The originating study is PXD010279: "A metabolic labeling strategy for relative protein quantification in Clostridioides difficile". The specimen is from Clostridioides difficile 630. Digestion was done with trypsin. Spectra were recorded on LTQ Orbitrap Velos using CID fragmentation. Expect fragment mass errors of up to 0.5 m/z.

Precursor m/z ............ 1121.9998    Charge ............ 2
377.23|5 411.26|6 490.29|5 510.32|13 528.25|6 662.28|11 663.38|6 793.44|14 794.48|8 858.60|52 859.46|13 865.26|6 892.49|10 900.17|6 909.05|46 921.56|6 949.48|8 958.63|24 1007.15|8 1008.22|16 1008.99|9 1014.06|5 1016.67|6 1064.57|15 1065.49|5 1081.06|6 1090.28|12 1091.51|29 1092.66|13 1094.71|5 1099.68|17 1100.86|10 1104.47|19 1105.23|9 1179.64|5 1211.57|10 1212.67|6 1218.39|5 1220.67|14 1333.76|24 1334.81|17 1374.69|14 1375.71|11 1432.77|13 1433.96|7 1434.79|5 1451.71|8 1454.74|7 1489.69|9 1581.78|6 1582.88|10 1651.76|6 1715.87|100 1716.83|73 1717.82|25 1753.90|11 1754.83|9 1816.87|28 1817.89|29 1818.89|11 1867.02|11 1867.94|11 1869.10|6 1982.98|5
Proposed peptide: VEVVTPEDYM[Oxidation]GDVMGDLN[Deamidated]SR (prob. 0.95)
Mods: oxidation on M10 and deamidation on N18 | Elemental formula: C93H147N23O37S2 | Monoisotopic mass: 2241.9770 Da | Matched intensity: 68% | Cleavages seen: 13 of 19 | Protein match: Elongation factor G (fusA, Q18CF4) | Protein positions: 605-624 | Protein's organism: Clostridioides difficile | Order not shown by the fragments: V1-E2, P6-E7, G11-D12, G15-D16, N18-R20
Peaks accounted for:
377.23: y3
490.29: y4
510.32: b5-H2O
662.28: y6
793.44: y7
794.48: y7 isotope
858.60: y15++
892.49: y8
900.17: y16-H2O++
909.05: y16++
949.48: y17-H2O++
958.63: y17++
1008.22: y18++
1064.57: y10
1065.49: y10 isotope
1179.64: b10
1211.57: y11
1212.67: y11 isotope
1333.76: b12-H2O
1334.81: b12-H2O isotope
1374.69: y12
1375.71: y12 isotope
1432.77: b13-H2O
1433.96: b13-H2O isotope
1489.69: y13
1581.78: b14
1715.87: y15
1716.83: y15 isotope
1753.90: b16
1754.83: b16 isotope
1816.87: y16
1817.89: y16 isotope
1867.02: b17
1867.94: b17 isotope